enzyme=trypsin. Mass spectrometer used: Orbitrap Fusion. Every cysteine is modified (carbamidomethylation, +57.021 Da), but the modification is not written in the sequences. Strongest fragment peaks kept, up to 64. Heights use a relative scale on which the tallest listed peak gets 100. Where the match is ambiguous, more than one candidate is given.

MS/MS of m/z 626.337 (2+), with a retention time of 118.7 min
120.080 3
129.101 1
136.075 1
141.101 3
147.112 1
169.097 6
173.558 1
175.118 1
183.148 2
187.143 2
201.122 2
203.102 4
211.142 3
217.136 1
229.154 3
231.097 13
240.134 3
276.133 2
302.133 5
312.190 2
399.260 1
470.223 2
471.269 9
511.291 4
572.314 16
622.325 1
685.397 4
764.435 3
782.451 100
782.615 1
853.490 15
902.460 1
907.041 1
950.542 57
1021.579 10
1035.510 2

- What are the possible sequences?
  TEAPAPITPAQR
Match probability: 99%
Close rivals: none found

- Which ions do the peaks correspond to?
  175.118: y1 +R, 471.269: y4 +PAQ, 572.314: y5 +T, 685.397: y6 +I, 782.451: y7 +P, 853.490: y8 +A, 950.542: y9 +P, 1021.579: y10 +A, 511.291: y10²⁺, 231.097: b2 +TE, 302.133: b3 +A, 470.223: b5 +PA, 764.435: y7-H2O, 203.102: a2, 141.101: int. AP-CO, 169.097: int. AP, 183.148: int. PI-CO, 211.142: int. PI, 240.134: int. APA, 312.190: int. PIT

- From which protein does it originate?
  Aspartate--tRNA(Asp/Asn) ligase (aspS, A0A2X0VFB9), residues 585 to 596.

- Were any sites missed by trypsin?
  Zero.